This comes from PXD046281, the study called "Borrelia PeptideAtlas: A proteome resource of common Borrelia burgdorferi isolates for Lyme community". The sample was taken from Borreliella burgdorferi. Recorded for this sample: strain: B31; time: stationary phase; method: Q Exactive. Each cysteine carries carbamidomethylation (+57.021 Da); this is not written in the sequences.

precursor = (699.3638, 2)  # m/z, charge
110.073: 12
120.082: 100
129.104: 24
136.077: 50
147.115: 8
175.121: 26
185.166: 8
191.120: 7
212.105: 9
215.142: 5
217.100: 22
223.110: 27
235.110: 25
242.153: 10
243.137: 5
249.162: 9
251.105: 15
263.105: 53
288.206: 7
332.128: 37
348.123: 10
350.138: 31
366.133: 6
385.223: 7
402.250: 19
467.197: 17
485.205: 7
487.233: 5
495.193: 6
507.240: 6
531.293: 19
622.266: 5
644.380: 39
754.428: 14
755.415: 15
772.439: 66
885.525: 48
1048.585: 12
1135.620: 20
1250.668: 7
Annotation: 120.082 immonium F, 772.439 y6, 263.105 b2, 136.077 immonium Y, 885.525 y7, 644.380 y5, 332.128 b3-H2O, 350.138 b3, 223.110 SY-CO internal, 175.121 y1, 235.110 a2, 1135.620 y9, 402.250 y3, 531.293 y4, 755.415 y6-NH3, 251.105 SY internal, 754.428 y6-H2O, 1048.585 y8, 348.123 N(+0.98)SY-H2O internal, 242.153 IQ internal, 385.223 y3-NH3, 288.206 y2, 366.133 N(+0.98)SY internal, 495.193 b4-H2O, 215.142 LE-CO internal, 243.137 LE internal
Best candidate: FN(+0.98)SYIQLENLR
Confidence: 0.99
Calculated monoisotopic mass: 1396.6987 Da | Precursor mass error: +10.3 ppm | Bonds covered: 9 of 10 | Measured neutral mass: 1396.713 Da | Order taken from the database: F1-N2